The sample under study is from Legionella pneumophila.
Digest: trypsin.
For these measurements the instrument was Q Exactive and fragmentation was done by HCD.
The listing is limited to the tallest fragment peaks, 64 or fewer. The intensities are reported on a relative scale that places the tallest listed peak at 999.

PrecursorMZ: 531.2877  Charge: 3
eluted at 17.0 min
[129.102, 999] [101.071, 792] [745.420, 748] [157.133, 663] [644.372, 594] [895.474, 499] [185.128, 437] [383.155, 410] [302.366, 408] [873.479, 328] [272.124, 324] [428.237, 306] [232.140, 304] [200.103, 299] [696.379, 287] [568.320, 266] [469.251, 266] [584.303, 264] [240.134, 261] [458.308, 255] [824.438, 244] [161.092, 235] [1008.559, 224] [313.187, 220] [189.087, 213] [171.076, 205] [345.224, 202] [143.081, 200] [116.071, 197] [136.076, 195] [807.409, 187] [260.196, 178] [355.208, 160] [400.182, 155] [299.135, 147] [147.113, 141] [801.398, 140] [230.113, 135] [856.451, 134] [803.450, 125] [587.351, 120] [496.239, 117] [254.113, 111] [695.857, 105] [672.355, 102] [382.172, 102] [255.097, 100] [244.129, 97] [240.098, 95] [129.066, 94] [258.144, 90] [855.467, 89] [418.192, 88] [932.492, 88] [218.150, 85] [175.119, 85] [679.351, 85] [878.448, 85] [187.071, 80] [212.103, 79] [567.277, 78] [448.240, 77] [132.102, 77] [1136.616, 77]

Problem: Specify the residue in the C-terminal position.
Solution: Lysine, K.

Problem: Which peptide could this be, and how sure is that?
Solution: LAQE[Methyl]QIAQQVNHAK (good)

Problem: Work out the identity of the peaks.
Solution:
101.07: immonium Q
129.10: y_1-H2O
147.11: y_1
157.13: a_2
185.13: b_2
218.15: y_2
313.19: b_3
355.21: y_3
382.17: int. QE[Methyl]Q-H2O
400.18: int. QE[Methyl]Q
448.24: y_8++
469.25: y_4
567.28: b_5-NH3
568.32: y_5
584.30: b_5
679.35: y_6-NH3
695.86: y_12-NH3++
696.38: y_6
807.41: y_7-NH3
824.44: y_7
878.45: y_8-NH3
895.47: y_8
1008.56: y_9
1136.62: y_10

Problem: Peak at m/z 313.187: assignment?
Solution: The ion b_3 gives the peak at m/z 313.187; it corresponds to the first 3 residues (LAQ), charge 1+.